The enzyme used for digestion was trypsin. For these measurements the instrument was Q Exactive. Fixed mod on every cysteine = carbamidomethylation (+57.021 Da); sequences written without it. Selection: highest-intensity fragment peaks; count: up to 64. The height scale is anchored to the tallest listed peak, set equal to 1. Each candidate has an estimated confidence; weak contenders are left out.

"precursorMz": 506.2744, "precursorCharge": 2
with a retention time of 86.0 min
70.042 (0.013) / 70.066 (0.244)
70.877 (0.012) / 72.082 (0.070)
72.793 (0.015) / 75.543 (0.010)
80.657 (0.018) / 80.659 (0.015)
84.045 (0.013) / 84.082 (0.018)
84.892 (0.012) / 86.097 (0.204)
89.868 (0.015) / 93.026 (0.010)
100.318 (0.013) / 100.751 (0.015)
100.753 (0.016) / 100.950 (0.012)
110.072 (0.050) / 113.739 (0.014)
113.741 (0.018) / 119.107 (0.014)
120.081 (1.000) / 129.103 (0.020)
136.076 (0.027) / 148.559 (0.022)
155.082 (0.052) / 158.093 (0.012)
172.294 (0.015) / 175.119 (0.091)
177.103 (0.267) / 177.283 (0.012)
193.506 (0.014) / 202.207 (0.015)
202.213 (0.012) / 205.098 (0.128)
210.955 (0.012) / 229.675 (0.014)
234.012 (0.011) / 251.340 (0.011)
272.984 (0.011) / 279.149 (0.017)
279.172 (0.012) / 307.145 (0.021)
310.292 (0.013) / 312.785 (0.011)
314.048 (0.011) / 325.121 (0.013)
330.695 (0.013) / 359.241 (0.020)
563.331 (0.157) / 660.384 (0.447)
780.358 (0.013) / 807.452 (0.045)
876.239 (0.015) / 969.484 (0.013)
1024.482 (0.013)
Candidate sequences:
* GFFPGFAIR: 0.95
Theoretical neutral mass: 1010.5338 Da
Intensity explained: 79%
Bond coverage: 5 of 8
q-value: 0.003
Precursor neutral mass: 1010.534 Da
Residues the ladder does not order: G1-F2, G5-F6, A7-I8
Assignments: immonium P = 70.066 | immonium L/I = 86.097 | immonium F = 120.081 | int. PG = 155.082 | y1-NH3 = 158.093 | y1 = 175.119 | a2 = 177.103 | b2 = 205.098 | y6++ = 330.695 | y3 = 359.241 | y5 = 563.331 | y6 = 660.384 | y7 = 807.452